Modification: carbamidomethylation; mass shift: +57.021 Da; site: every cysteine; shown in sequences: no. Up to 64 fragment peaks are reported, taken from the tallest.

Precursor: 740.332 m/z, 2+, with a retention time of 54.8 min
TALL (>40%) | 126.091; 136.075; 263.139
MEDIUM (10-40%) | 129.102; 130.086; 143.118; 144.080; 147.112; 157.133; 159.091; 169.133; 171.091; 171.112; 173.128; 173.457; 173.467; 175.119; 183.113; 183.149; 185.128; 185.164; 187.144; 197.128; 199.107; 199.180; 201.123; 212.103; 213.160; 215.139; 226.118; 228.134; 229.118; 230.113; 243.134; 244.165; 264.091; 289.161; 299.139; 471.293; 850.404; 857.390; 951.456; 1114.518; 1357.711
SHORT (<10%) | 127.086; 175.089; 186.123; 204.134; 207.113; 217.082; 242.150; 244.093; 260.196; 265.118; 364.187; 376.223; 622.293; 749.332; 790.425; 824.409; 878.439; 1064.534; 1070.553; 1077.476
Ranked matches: {"AMYYTLDFADNR": "99%"}
Mods: none
Neutral mass: 1478.649 Da
Assigned peaks:
136.075 imm Y
175.089 a2
175.119 y1
289.161 y2
622.293 y5
850.404 y7
951.456 y8
1114.518 y9

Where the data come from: The enzyme used for digestion was trypsin. Fragmentation by HCD; spectra measured on Orbitrap Fusion.